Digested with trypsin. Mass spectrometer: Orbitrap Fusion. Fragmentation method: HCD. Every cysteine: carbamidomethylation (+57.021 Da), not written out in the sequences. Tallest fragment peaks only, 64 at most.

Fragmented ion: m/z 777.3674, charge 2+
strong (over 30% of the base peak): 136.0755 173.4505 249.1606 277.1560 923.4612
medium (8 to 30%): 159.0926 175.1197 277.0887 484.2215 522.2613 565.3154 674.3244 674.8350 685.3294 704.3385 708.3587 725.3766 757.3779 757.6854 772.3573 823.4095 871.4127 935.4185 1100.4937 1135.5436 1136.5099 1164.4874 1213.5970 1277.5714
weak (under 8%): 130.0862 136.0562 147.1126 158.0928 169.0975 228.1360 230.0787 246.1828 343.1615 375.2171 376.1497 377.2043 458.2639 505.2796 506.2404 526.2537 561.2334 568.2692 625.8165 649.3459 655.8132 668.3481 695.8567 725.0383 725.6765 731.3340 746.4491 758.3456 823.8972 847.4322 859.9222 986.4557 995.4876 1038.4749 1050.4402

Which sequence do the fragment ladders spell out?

Since the precursor at m/z 777.3674 has charge 2+, its neutral mass is 1552.720 Da.

Start at 19.018 (water plus a proton) and follow the y series from the C-terminus:
y1 147.1126: +128.0948 = K
y2 246.1828: +99.0702 = V
y3 375.2171: +129.0343 = E
y4 522.2613: +147.0442 = M(+15.99)
y5 685.3294: +163.0681 = Y
y6 772.3573: +87.0279 = S
y7 935.4185: +163.0612 = Y
y8 1050.4402: +115.0217 = D
y9 1164.4874: +114.0472 = N
y10 1277.5714: +113.0840 = L/I
Interval from the last y ion to the full peptide (MH+): 276.16 = a gap (could be L/I + Y, in either order)

That gives <276.16>LNDYSYM(+15.99)EVK; these steps do not settle the rest. L stands for leucine or isoleucine, which have the same mass.

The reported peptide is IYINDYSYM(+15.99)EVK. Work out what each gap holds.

Gap 276.16 -> IY (276.147)
Total: 1552.712 Da calculated, 1552.720 Da from the precursor.

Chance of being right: 0.99
Fragment annotation: y1-NH3 at 130.0862, imm. Y at 136.0755, y1 at 147.1126, y2 at 246.1828, a2 at 249.1606, b2 at 277.1560, internal IND at 343.1615, y3 at 375.2171, y4-CH4SO at 458.2639, y4 at 522.2613, y5 at 685.3294, y6-CH4SO at 708.3587, y6 at 772.3573, y7 at 935.4185, y8 at 1050.4402, y9-CH4SO at 1100.4937, y9 at 1164.4874, y10 at 1277.5714